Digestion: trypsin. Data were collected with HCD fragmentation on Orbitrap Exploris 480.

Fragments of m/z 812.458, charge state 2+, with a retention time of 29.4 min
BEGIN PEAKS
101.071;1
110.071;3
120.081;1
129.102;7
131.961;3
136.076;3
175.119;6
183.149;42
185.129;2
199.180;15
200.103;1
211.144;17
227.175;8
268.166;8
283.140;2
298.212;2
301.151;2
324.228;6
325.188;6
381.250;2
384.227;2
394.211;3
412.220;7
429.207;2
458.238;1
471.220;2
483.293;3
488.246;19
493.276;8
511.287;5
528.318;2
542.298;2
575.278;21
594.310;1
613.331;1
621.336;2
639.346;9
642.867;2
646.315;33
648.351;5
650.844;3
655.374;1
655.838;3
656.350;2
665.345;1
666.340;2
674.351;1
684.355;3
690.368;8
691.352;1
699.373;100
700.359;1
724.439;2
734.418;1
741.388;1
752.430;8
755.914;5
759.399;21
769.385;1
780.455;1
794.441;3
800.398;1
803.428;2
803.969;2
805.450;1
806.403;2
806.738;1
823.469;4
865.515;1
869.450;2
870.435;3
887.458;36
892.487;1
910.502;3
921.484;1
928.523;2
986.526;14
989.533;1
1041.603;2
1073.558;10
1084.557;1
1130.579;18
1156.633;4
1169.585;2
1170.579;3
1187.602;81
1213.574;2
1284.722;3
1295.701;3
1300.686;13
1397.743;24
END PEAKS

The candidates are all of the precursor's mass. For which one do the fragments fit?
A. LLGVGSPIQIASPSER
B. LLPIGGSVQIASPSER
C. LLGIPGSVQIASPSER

Answer: B
Matched b and y fragment ions: 12 for A, 19 for B and 14 for C.

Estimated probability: 0.99
Fragment assignments: y1 175.12, y4 488.25, y5 575.28, y6 646.32, y7 759.40, y8 887.46, y9 986.53, y10 1073.56, y11 1130.58, y12 1187.60, y12++ 594.31, y13 1300.69, y13++ 650.84, y14 1397.74, y14++ 699.37, y15++ 755.91, b2 227.18, b3 324.23, b9 865.52, y4-NH3 471.22, y7-H2O 741.39, y8-H2O 869.45, y8-NH3 870.44, y12-H2O 1169.59, y12-NH3 1170.58, y14-H2O++ 690.37, a2 199.18, internal-LP-CO 183.15, internal-IA 185.13, internal-LP 211.14, internal-PIG 268.17, internal-GGSV 301.15, internal-PIGG 325.19, internal-LPIG 381.25, internal-PIGGS 412.22, internal-PIGGSV 511.29, Q immonium 101.07
Likely also present: KVIKDLDNLLALNR, charge 2, m/z 812.99; its peaks: y8 928.52, y9 1041.60, y10 1156.63, y11 1284.72